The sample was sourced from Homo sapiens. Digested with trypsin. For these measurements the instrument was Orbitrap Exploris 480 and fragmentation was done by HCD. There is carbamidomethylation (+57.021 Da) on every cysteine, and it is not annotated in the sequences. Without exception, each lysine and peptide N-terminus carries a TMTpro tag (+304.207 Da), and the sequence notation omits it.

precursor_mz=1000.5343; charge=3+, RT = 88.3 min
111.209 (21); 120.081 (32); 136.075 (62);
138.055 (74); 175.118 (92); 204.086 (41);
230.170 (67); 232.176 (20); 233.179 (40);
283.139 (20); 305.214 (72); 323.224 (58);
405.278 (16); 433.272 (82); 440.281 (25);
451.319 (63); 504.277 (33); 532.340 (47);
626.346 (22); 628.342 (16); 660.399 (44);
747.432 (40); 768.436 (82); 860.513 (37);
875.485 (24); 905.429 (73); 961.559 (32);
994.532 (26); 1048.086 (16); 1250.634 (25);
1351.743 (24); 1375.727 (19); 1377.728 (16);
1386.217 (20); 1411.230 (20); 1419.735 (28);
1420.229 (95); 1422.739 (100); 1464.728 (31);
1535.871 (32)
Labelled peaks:
175.118,y1 +R
504.277,y4 +SLE
1351.743,y9
1535.871,y11 +AL
768.436,y11²⁺
875.485,y13²⁺ +VD
433.272,b1 +Q
532.340,b2 +V
660.399,b3 +Q
747.432,b4 +S
860.513,b5 +L
961.559,b6 +T
1250.634,b8 +CE
1464.728,b10 +VD
405.278,a1
994.532,prec-H2O³⁺
305.214,tag ion
Potential peptides:
1) QVQSLTCEVDALKGTNE[Methyl]SLER (prob. 50%)
Neutral mass: 2998.581 Da